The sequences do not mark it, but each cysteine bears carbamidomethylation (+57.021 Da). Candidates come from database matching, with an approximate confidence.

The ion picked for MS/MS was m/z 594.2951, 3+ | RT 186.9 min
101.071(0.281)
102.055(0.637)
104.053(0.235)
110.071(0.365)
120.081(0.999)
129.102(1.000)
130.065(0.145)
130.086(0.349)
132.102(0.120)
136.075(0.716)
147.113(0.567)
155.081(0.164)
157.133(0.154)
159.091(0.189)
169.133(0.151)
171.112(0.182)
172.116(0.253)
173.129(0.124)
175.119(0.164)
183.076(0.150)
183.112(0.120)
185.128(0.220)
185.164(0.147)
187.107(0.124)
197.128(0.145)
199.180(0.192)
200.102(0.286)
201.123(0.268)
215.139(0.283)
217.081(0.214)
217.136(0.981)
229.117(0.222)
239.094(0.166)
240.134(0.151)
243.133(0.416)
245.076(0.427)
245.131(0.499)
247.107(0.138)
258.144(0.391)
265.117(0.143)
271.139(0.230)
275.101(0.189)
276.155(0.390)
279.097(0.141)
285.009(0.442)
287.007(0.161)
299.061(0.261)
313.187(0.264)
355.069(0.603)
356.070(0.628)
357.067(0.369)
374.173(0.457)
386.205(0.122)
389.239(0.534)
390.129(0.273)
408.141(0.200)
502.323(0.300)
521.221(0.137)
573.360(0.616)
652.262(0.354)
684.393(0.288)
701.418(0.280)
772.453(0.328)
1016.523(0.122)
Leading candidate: MLEYDIDEAQALLEK (confident)
Modifications: none | Elemental formula: C78H125N17O28S | Calculated monoisotopic mass: 1779.8601 Da | Error: +1.9 ppm | Species: Homo sapiens | Stretches of unproven order: M1-L2, Y4-D5, D7-E8
What each peak is:
| m/z | ion |
|---|---|
| 101.071 | imm. Q |
| 102.055 | imm. E |
| 104.053 | imm. M |
| 129.102 | y1-H2O+ |
| 130.086 | y1-NH3+ |
| 136.075 | imm. Y |
| 147.113 | y1+ |
| 217.136 | a2+ |
| 245.131 | b2+ |
| 258.144 | y2-H2O+ |
| 271.139 | int. AQA |
| 276.155 | y2+ |
| 313.187 | int. QAL |
| 374.173 | b3+ |
| 389.239 | y3+ |
| 390.129 | int. EYD-H2O |
| 408.141 | int. EYD |
| 502.323 | y4+ |
| 521.221 | int. LEYD |
| 573.360 | y5+ |
| 652.262 | b5+ |
| 684.393 | y6-NH3+ |
| 701.418 | y6+ |
| 772.453 | y7+ |
| 1016.523 | y9+ |

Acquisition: This one is from Homo sapiens. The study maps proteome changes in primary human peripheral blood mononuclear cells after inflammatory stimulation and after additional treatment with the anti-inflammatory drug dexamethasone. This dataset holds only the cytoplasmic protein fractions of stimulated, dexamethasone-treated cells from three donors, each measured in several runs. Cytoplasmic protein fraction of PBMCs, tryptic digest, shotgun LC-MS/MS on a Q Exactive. Fragmentation = HCD.